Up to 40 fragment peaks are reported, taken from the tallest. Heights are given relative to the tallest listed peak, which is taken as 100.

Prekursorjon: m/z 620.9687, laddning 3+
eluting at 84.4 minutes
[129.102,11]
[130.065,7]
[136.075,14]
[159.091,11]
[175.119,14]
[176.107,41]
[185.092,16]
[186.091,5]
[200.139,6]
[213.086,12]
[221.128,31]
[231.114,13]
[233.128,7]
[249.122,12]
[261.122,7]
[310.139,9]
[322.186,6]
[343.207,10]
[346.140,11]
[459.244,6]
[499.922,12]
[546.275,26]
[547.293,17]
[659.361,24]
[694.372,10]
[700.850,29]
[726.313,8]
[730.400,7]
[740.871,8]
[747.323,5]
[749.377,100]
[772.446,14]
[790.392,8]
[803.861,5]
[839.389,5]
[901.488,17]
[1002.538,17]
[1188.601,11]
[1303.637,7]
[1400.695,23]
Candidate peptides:
1) FTDPPDWTEILSHFR | 0.99
Modified residues: none | Molecular formula: C87H121N21O25 | Error: +0.0 ppm | Intensity explained: 72% | Backbone bonds with an ion: 13 of 14 | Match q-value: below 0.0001 | Source protein: ATP-binding cassette sub-family E member 1 (100124231, A0A7M7H9Z0) | Protein positions: 142-156 | Taxon: Nasonia vitripennis | Precursor neutral mass: 1859.884 Da
Marked peaks:
| m/z | ion |
|---|---|
| 749.377 | y12^2 |
| 221.128 | a2 |
| 700.850 | y11^2 |
| 546.275 | y4 |
| 659.361 | y5 |
| 1400.695 | y11 |
| 901.488 | y7 |
| 1002.538 | y8 |
| 185.092 | internal DP-CO |
| 772.446 | y6 |
| 175.119 | y1 |
| 231.114 | b2-H2O |
| 213.086 | internal DP |
| 249.122 | b2 |
| 499.922 | y12^3 |
| 346.140 | b3-H2O |
| 159.091 | imm(W) |
| 1188.601 | y9 |
| 310.139 | internal DPP |
| 726.313 | internal PPDWTE |
| 740.871 | y12-NH3^2 |
| 1303.637 | y10 |
| 459.244 | y3 |
| 322.186 | y2 |

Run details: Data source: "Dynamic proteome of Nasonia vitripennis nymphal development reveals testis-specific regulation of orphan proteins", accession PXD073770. The biological material was derived from Nasonia vitripennis. Proteins were proteolysed with trypsin. Spectra from Q Exactive HF.